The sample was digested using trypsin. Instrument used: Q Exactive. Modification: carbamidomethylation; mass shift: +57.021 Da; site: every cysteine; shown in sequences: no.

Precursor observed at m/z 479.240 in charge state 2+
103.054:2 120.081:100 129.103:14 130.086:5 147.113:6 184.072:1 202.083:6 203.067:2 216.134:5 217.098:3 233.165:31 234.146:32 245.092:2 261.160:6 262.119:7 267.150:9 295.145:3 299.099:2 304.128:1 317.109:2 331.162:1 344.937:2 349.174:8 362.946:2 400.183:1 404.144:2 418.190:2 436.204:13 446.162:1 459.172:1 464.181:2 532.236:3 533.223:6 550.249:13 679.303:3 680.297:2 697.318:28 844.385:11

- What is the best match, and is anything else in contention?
  IFFNSDSK, 99%

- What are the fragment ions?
  120.081: immonium F
129.103: y(1)-H2O
130.086: y(1)-NH3
147.113: y(1)
184.072: int(NS-H2O)
202.083: int(NS)
203.067: int(SD)
216.134: y(2)-H2O
233.165: a(2)
234.146: y(2)
261.160: b(2)
262.119: int(FN)
267.150: int(FF-CO)
295.145: int(FF)
299.099: int(NSD-H2O)
317.109: int(NSD)
331.162: y(3)-H2O
349.174: y(3)
404.144: int(NSDS)
418.190: y(4)-H2O
436.204: y(4)
464.181: int(FNSD)
532.236: y(5)-H2O
533.223: y(5)-NH3
550.249: y(5)
679.303: y(6)-H2O
680.297: y(6)-NH3
697.318: y(6)
844.385: y(7)

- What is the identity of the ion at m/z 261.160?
  For m/z 261.160, the assignment is b(2): the first 2 residues (IF), charge 1+.

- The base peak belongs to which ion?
  Ion: immonium F. m/z: 120.081. Corresponds to the immonium ion of phenylalanine.

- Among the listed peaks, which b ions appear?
  b2.